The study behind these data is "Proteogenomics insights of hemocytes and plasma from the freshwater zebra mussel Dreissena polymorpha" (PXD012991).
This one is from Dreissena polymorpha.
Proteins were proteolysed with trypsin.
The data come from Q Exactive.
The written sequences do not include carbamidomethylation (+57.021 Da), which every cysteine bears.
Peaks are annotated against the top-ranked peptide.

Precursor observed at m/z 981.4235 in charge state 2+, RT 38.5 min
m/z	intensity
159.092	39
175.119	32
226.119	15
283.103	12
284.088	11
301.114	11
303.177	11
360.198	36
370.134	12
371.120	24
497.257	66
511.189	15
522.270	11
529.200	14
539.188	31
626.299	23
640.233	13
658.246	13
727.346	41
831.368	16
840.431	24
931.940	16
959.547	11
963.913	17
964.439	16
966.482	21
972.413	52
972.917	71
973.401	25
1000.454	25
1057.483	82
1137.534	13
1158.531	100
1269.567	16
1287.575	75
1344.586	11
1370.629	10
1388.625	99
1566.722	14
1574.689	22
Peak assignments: 175.119 -> y1 +R; 303.177 -> y2 +Q; 360.198 -> y3 +G; 497.257 -> y4 +H; 626.299 -> y5 +E; 727.346 -> y6 +T; 840.431 -> y7 +L; 1000.454 -> y8 +C; 1057.483 -> y9 +G; 1158.531 -> y10 +T; 1287.575 -> y11 +E; 1388.625 -> y12 +T; 1574.689 -> y13 +W; 831.368 -> y14(2+) +S; 301.114 -> b3 +QGD; 1269.567 -> y11-18; 283.103 -> b3-18; 284.088 -> b3-17; 370.134 -> b4-18; 371.120 -> b4-17; 658.246 -> b6-17; 972.413 -> p-18(2+); 972.917 -> p-17(2+); 159.092 -> imm(W)
Candidates:
* QGDSWTETGCLTEHGQR (99%)
Monoisotopic mass: 1960.8334 Da | Mass error: -0.5 ppm | Measured neutral mass: 1960.832 Da | Order taken from the database: Q1-D3